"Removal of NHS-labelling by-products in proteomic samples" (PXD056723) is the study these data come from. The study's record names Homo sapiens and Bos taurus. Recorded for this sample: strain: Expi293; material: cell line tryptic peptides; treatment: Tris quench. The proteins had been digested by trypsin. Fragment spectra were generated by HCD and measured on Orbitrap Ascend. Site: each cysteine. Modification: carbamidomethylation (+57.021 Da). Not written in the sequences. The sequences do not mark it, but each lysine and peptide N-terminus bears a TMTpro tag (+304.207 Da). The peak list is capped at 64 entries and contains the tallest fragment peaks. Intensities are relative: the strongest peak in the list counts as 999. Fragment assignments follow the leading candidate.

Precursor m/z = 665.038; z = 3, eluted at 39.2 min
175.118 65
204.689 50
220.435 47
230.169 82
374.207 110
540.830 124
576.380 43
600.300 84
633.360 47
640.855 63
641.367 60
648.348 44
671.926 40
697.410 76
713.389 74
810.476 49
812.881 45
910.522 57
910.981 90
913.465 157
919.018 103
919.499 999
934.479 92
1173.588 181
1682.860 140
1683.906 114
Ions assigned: 175.118 y1, 374.207 y4, 600.300 y6, 713.389 y7, 913.465 y9, 540.830 b4^2+, 640.855 b6^2+, 697.410 b7^2+
Call: EVKDAEIPEGAAR
Certainty: high
PTMs: only the fixed ones
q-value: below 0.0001
Protein match: Insulin receptor substrate 4 (IRS4, O14654)
Protein's organism: Homo sapiens
Neutral mass: 1992.092 Da